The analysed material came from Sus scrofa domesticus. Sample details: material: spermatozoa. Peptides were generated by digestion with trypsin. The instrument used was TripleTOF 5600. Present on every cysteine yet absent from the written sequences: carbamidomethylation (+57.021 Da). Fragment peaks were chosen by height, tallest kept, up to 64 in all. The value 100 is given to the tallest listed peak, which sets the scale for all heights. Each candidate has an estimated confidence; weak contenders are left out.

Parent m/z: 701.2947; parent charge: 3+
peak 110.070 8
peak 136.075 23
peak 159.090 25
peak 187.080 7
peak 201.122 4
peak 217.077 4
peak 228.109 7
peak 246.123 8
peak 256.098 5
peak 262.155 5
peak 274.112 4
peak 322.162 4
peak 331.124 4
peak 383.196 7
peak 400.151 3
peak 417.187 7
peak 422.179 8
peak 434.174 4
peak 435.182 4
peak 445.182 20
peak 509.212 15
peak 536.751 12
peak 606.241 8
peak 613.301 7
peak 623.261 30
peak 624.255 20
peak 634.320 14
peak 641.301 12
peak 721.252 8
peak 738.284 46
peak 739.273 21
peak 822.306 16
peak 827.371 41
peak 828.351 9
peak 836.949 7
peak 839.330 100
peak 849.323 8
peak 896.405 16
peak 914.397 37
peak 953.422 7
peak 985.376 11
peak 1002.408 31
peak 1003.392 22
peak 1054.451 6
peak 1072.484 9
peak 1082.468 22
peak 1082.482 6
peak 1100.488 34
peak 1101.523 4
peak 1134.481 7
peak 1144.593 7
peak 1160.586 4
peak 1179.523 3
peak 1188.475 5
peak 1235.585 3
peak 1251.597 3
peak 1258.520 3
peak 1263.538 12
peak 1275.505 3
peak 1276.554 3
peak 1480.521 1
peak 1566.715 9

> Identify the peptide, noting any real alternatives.
  GSYHPVGESWYTDNSCSR (confidence 0.99)

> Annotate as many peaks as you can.
ion	m/z
H immonium	110.070
Y immonium	136.075
W immonium	159.090
y2	262.155
TDN internal	331.124
PVGE internal	383.196
a4	417.187
y3	422.179
b4	445.182
y4	509.212
y5-17	606.241
y5	623.261
b6	641.301
y6-17	721.252
y6	738.284
y7-17	822.306
b8	827.371
y7	839.330
b9-18	896.405
b9	914.397
y8-17	985.376
y8	1002.408
a10	1072.484
b10-18	1082.468
b10	1100.488
y9	1188.475
b11	1263.538
y10	1275.505